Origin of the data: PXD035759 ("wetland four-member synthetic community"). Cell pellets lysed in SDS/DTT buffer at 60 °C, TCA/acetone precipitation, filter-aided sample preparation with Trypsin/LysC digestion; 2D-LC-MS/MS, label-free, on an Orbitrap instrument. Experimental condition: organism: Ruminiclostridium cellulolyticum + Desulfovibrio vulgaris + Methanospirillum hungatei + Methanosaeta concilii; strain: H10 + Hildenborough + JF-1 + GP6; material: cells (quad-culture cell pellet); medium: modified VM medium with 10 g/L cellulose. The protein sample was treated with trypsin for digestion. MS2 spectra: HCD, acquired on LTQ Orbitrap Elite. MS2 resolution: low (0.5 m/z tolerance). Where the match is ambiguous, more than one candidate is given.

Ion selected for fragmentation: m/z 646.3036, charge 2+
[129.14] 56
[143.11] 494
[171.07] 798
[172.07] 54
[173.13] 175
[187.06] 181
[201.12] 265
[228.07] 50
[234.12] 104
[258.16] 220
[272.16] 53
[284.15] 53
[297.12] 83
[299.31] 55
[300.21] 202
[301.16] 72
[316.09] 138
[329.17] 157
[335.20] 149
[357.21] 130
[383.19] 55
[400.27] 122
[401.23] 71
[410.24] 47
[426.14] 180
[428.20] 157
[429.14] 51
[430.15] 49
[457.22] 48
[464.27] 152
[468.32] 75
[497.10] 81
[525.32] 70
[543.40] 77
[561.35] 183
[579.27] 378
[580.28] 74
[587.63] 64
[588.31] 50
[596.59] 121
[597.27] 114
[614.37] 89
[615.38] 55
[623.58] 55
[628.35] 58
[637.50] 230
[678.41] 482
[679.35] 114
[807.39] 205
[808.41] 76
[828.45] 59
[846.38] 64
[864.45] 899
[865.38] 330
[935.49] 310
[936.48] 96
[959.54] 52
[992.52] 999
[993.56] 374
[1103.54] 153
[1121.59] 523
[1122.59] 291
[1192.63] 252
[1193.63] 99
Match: VAEGAGEVDETSK - 0.99
Mods: none | Formula: C52H86N14O24 | Mass error: -1.0 ppm | Intensity explained: 78% | Backbone bonds with an ion: 11 of 12 | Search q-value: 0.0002 | Observed mass: 1290.593 Da
Peak labels: 129.14 = y1-H2O; 143.11 = a2; 171.07 = b2; 234.12 = y2; 272.16 = a3; 300.21 = b3; 329.17 = a4; 335.20 = y3; 357.21 = b4; 400.27 = a5; 410.24 = b5-H2O; 428.20 = b5; 429.14 = b5 13C; 457.22 = a6; 464.27 = y4; 497.10 = y10++; 561.35 = y5-H2O or y11++; 579.27 = y5; 580.28 = y5 13C; 614.37 = b7; 637.50 = prec-H2O++; 678.41 = y6; 679.35 = y6 13C; 807.39 = y7; 808.41 = y7 13C; 828.45 = b9; 846.38 = y8-H2O; 864.45 = y8; 865.38 = y8 13C; 935.49 = y9; 936.48 = y9 13C; 992.52 = y10; 993.56 = y10 13C; 1103.54 = y11-H2O; 1121.59 = y11; 1122.59 = y11 13C; 1192.63 = y12; 1193.63 = y12 13C